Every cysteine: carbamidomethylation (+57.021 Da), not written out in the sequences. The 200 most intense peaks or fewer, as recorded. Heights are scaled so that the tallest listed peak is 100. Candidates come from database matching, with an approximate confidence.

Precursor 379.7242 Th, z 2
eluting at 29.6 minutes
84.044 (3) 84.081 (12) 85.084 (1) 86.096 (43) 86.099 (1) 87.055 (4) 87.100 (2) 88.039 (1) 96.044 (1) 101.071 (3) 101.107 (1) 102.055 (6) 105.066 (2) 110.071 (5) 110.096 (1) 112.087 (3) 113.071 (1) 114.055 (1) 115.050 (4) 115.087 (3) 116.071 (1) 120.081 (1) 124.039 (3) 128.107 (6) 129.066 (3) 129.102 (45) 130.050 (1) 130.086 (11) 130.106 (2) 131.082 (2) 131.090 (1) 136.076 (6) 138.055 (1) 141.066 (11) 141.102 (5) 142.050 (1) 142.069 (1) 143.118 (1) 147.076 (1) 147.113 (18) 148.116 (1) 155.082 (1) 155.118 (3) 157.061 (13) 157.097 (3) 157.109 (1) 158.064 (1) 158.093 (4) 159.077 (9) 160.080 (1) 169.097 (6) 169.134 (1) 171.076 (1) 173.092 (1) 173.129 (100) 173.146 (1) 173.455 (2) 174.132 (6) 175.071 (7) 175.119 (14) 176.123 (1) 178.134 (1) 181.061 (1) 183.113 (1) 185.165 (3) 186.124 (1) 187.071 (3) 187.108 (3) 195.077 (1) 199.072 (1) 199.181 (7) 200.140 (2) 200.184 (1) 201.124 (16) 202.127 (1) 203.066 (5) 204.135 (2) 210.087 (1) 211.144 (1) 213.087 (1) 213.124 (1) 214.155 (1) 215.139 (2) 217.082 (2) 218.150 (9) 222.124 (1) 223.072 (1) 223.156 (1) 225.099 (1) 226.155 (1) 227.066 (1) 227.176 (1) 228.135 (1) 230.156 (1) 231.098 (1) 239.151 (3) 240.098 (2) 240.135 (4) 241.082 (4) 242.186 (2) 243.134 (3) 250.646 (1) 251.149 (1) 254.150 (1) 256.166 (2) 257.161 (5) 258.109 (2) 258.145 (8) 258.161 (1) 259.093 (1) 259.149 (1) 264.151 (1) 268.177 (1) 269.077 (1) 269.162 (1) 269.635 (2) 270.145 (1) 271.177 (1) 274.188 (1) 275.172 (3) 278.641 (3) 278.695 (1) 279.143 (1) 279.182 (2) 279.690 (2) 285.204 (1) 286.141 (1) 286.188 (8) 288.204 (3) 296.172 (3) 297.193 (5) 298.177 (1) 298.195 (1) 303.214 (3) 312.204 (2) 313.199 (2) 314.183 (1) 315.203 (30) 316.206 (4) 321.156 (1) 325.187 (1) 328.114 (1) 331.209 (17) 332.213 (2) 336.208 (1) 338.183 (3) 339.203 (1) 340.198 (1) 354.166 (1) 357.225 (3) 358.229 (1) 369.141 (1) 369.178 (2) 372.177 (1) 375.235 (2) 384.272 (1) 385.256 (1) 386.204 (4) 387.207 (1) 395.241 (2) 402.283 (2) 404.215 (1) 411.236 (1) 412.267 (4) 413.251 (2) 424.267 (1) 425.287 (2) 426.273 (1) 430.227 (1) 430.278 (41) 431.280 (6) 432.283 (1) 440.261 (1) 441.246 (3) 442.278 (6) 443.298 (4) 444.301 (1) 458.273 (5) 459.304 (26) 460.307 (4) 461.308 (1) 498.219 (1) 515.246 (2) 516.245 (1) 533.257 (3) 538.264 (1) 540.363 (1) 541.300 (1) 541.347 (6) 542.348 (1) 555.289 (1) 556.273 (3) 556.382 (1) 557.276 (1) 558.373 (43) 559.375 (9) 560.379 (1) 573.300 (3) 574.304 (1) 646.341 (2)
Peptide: SDLKPAK
Assignment confidence: 0.95
PTMs: none
Molecular formula: C33H59N9O11
Monoisotopic mass: 757.4334 Da
Error: +0.6 ppm
Intensity explained: 28%
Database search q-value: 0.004
Protein: UDP-N-acetylglucosamine 1-carboxyvinyltransferase (murA, Q8RIQ1)
Species: Fusobacterium nucleatum
Order taken from the database: none
Interpreted peaks:
129.102 → y1-H2O+
86.096 → Imm-L/I
315.203 → y3+
147.113 → y1+
201.124 → y2-NH3+
84.081 → Imm-K-NH3
130.086 → y1-NH3+
218.150 → y2+
175.071 → a2+
297.193 → y3-H2O+
203.066 → b2+
443.298 → y4+
316.206 → y3+ isotope
200.140 → y2-H2O+
87.100 → Imm-L/I isotope
425.287 → y4-H2O+
130.106 → y1-H2O+ isotope
556.382 → y5+
278.695 → y5++
202.127 → y2-NH3+ isotope
298.177 → y3-NH3+
444.301 → y4+ isotope
426.273 → y4-NH3+
88.039 → Imm-D
541.300 → b5+
101.107 → Imm-K
336.208 → y6++
131.090 → y1-NH3+ isotope
148.116 → y1+ isotope
85.084 → Imm-K-NH3 isotope
298.195 → y3-H2O+ isotope

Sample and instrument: Sample from Fusobacterium nucleatum subsp. nucleatum ATCC 23726. Sample conditions: strain: ATCC 23726; material: cells; genome: NZ_CP028109.1. Proteolysis was carried out with trypsin. Instrument: Orbitrap Fusion, HCD.